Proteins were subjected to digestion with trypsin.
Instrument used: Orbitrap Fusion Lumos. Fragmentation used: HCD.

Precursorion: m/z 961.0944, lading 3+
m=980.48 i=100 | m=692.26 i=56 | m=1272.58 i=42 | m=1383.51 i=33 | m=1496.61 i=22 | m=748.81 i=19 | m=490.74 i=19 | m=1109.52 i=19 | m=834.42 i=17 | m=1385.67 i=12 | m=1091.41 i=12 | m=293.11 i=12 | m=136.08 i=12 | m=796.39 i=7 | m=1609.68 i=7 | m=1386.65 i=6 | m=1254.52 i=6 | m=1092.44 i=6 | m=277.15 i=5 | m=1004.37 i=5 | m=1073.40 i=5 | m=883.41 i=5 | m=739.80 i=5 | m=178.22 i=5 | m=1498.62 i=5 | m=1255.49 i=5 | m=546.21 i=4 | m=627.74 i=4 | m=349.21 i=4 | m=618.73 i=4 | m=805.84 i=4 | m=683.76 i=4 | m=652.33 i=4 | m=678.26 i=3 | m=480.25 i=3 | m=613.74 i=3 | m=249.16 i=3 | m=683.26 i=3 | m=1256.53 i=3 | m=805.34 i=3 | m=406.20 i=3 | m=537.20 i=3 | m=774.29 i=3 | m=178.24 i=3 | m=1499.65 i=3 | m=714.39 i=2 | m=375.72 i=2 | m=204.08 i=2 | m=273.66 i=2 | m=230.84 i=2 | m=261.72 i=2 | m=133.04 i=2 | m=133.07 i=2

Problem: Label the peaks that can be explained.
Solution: y10 980.48, b11 2+ 692.26, y12 1272.58, b11 1383.51, b12 1496.61, b12 2+ 748.81, y10 2+ 490.74, y11 1109.52, y13 1385.67, b9 1091.41, int YE 293.11, imm(Y) 136.08, y8 796.39, b13 1609.68, int IY 277.15, b8 1004.37, b9-H2O 1073.40, y9 883.41, b12-H2O 2+ 739.80, b9 2+ 546.21, b10 2+ 627.74, y3 349.21, b10-H2O 2+ 618.73, b13 2+ 13C 805.84, b11-NH3 2+ 683.76, y6 652.33, y4 480.25, int IY-CO 249.16, b11-H2O 2+ 683.26, b13 2+ 805.34, int YEI 406.20, b9-H2O 2+ 537.20, a1 133.04

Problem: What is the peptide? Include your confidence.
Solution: C[Carbamidomethyl]IRNDDDDSYEIIYEPSGSTAMTTK - 99%